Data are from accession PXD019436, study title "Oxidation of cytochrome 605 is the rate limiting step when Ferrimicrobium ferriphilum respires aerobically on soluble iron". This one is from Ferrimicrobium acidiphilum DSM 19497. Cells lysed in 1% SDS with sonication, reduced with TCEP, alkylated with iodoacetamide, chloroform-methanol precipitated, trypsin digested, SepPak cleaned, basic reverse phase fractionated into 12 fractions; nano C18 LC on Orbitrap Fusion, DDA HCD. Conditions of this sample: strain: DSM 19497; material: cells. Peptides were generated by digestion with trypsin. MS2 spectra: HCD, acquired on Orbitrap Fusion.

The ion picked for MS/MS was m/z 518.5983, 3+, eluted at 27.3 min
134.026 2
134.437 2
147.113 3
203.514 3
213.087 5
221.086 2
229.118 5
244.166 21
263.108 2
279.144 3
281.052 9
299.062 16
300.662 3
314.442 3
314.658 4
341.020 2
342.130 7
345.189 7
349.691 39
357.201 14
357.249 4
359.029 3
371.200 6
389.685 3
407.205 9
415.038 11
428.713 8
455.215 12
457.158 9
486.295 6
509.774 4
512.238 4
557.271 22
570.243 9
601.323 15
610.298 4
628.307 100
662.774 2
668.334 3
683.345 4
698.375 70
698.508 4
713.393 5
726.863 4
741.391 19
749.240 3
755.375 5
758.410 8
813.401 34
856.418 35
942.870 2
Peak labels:
- 147.113: y1
- 213.087: int. PD
- 229.118: int. ID
- 244.166: y2
- 314.658: b6(2+)
- 342.130: int. PDE
- 345.189: b3
- 349.691: y6(2+)
- 357.249: y3
- 371.200: b7(2+)
- 407.205: y7(2+)
- 428.713: b8(2+)
- 455.215: int. PDEI
- 457.158: int. DPDE
- 486.295: y4
- 512.238: int. PDAID
- 557.271: b5
- 601.323: y5
- 610.298: b6-18
- 628.307: b6
- 698.375: y6
- 713.393: a7
- 741.391: b7
- 813.401: y7
- 856.418: b8
First choice: TSRPDAIDPDEIPK - near certain
Molecular formula: C66H108N18O25
Calculated mass: 1552.7733 Da
Explained intensity: 78%
Backbone bonds with an ion: 10 of 13
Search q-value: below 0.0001
From protein: Glycerol-3-phosphate responsive antiterminator (FEAC_21430, A0A0D8FV75)
Residues: 2-15
Organism: Ferrimicrobium acidiphilum
Observed mass: 1552.773 Da